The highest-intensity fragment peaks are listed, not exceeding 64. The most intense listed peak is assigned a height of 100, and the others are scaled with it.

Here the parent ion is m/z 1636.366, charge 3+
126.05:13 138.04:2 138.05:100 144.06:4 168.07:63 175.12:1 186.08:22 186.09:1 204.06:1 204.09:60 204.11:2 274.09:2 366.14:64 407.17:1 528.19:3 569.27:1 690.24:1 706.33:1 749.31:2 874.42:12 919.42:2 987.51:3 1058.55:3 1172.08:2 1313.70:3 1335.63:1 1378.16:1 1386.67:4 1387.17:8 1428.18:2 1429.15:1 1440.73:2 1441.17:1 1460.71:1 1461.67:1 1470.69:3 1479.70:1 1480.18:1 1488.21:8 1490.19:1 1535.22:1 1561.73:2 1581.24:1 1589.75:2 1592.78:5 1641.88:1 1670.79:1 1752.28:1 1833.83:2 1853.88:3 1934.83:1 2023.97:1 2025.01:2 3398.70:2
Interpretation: NISDGFDGIPDNVDAALALPAHSYSGR, glycosylated (about 2134 Da of glycan, composition uncertain), taking the precursor as the M+1 isotope peak (90%)
Measured neutral mass: 4906.076 Da
Fragment assignments:
HexNAc fragment oxonium: 138.05
HexNAc fragment oxonium: 144.06
HexNAc-2H2O oxonium: 168.07
y1: 175.12
HexNAc-H2O oxonium: 186.08
HexNAc oxonium: 204.09
HexHexNAc oxonium: 366.14
Hex2HexNAc oxonium: 528.19
y5: 569.27
y6: 706.33
b7: 749.31
y8: 874.42
b9: 919.42
y9: 987.51
y10: 1058.55
y23++: 1172.08
y13: 1313.70
Y0++: 1386.67
Y0++ 13C: 1387.17
Y1++: 1488.21
Y2++: 1589.75
Y3++: 1670.79

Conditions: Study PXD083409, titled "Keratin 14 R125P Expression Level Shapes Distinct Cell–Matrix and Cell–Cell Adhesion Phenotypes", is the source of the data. Taxonomy: Homo sapiens. Experimental condition: material: integrin adhesion complexes from keratinocytes; time: 72 h culture; extract: DTBP-crosslinked integrin adhesion complex isolation, in-gel trypsin digestion. The sample was digested using trypsin. The peptides were measured on Q Exactive HF.